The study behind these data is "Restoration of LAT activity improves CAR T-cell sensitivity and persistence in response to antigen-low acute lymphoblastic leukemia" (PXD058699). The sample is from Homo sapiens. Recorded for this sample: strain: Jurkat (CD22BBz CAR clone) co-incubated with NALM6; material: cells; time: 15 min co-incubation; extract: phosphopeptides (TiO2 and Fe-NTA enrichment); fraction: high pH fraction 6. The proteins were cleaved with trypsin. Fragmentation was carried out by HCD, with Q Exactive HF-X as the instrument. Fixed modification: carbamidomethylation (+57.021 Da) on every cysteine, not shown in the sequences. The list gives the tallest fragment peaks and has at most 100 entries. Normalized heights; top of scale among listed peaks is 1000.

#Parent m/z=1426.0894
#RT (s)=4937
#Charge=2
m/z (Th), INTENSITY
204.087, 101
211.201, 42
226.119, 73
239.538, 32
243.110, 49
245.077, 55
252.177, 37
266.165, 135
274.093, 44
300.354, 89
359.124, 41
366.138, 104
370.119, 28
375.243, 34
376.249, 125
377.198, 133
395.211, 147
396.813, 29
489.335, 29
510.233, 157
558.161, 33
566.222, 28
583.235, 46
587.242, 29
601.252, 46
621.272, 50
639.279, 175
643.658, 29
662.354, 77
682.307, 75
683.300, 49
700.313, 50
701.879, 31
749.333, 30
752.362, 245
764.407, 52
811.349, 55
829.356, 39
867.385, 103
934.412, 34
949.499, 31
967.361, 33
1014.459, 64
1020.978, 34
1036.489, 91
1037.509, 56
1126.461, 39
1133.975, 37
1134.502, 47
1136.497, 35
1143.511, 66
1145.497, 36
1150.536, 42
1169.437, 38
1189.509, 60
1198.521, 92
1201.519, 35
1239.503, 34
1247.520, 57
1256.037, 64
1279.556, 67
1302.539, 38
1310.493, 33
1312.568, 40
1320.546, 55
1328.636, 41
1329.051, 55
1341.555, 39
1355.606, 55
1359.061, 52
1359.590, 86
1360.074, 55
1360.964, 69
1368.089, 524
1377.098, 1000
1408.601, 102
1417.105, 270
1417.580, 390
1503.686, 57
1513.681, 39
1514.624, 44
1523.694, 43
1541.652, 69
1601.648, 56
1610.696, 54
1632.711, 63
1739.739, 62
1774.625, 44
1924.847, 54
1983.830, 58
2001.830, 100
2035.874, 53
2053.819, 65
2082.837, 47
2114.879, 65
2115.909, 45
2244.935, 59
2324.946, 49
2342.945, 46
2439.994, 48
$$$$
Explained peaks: 266.17 y2 +DK(+4.03), 395.21 y3 +E, 510.23 y4 +D, 639.28 y5 +E, 752.36 y6 +I, 867.39 y7 +D, 1014.46 y8 +F, 1143.51 y9 +E, 1310.49 y10 +S(+79.97), 1601.65 y12 +R(+6.02)E, 1247.52 y19++, 601.25 b5, 700.31 b6 +V, 829.36 b7 +E, 1541.65 b12, 377.20 y3-H2O, 621.27 y5-H2O, 1126.46 y9-NH3, 1341.56 y11-H3PO4, 1503.69 y12-H3PO4, 1632.71 y13-H3PO4, 1924.85 y15-H3PO4, 1133.98 y18-H3PO4++, 1198.52 y19-H3PO4++, 1256.04 y20-H3PO4++, 1312.57 y21-H3PO4++, 583.24 b5-H2O, 682.31 b6-H2O, 683.30 b6-NH3, 811.35 b7-H2O, 1610.70 b13-H3PO4, 1739.74 b14-H3PO4, 2001.83 b16-H3PO4, 2114.88 b17-H3PO4, 2324.95 b18-NH3, 1513.68 a12, 1377.10 precursor-H3PO4++, 1417.11 precursor-H2O++, 1417.58 precursor-NH3++, 245.08 int DE
What it could be: {"ELDENVEYEER(+6.02)ES(+79.97)EFDIEDEDK(+4.03)": "secure, 99%"}
Molecular formula: C109[13C]6H166[2H]4N27O55P
Mass error: +4.1 ppm
Explained intensity: 56%
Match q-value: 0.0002
Protein: Retinoblastoma-binding protein 5 (RBBP5, Q15291)
Location: 338-359
Residues whose order the peaks leave open: E1-D3, E4-N5, Y8-E10, R11-E12, D21-K22